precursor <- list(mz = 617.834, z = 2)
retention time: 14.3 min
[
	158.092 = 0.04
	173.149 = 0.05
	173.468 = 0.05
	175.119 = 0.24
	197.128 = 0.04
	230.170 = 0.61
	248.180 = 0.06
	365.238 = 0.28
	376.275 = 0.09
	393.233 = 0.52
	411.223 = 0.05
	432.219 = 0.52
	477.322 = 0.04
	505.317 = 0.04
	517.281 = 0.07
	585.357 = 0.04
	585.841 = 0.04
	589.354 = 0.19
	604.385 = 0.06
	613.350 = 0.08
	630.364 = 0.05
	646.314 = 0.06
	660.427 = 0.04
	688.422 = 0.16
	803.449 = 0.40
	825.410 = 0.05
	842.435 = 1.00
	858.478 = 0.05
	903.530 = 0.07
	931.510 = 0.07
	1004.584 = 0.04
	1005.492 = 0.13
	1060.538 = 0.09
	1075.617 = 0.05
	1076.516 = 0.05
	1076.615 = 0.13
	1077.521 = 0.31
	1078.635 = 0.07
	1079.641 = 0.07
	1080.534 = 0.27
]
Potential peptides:
#1 (+229.16)-YPVVDQER: high
Modifications: a TMT 6/10/11-plex tag on the N-terminus | Calculated monoisotopic mass: 1233.6556 Da | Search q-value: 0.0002 | Organism: Chaetomium thermophilum | Measured neutral mass: 1233.653 Da
Interpreted peaks: 158.092: y1-NH3; 175.119: y1; 197.128: int. PV; 230.170: tag ion; 365.238: a1; 393.233: b1; 411.223: int. PVVD; 432.219: y3; 589.354: b3; 646.314: y5; 660.427: a4; 688.422: b4; 803.449: b5; 825.410: y7-NH3; 842.435: y7; 931.510: b6

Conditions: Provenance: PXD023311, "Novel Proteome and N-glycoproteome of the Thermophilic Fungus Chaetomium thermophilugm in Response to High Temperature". Species: Thermochaetoides thermophila. Cleavage enzyme: trypsin. Recorded with HCD fragmentation (instrument: Q Exactive Plus).